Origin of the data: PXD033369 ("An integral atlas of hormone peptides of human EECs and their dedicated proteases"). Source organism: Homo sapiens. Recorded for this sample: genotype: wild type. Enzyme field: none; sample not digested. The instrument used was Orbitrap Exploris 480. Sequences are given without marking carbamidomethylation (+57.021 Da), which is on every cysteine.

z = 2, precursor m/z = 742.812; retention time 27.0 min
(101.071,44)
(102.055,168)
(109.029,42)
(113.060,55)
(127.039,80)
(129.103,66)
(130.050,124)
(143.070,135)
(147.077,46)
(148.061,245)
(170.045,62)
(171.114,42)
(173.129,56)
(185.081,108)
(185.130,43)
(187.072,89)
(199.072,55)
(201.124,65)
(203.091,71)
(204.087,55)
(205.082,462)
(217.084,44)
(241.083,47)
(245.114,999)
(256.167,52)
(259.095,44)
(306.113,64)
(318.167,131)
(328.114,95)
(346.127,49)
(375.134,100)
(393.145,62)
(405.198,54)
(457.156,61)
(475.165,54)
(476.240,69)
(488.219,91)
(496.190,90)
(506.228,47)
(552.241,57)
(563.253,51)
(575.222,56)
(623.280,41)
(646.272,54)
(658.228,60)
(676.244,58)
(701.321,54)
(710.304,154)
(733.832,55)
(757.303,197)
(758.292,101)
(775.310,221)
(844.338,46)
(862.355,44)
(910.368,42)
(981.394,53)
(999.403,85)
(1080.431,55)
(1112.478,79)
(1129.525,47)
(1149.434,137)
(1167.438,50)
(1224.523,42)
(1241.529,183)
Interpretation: ESEESNVSM(+15.99)ASLGE
Chance of being right: 99%
Other contenders: none
Theoretical neutral mass: 1483.5984 Da
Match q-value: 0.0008
Protein: Secretogranin-1 (CHGB, P05060)
Protein's organism: Homo sapiens
Neutral mass: 1483.609 Da
Order not shown by the fragments: E1-S2, S5-N6
Assigned peaks:
102.055  a1+
130.050  y1-H2O+
148.061  y1+
171.114  int. LG
173.129  int. SL-CO
187.072  y2-H2O+
199.072  b2-H2O+
201.124  int. SL
205.082  y2+
217.084  b2+
241.083  int. EE-H2O
259.095  int. EE
306.113  int. SM(+15.99)A
318.167  y3+
328.114  b3-H2O+
346.127  b3+
393.145  int. SM(+15.99)AS
405.198  y4+
457.156  b4-H2O+
475.165  b4+
476.240  y5+
623.280  y6+
658.228  b6-H2O+
676.244  b6+
710.304  y7+
757.303  b7-H2O+
758.292  b7-NH3+
775.310  b7+
844.338  b8-H2O+
862.355  b8+
1080.431  b10+
1149.434  b11-H2O+
1167.438  b11+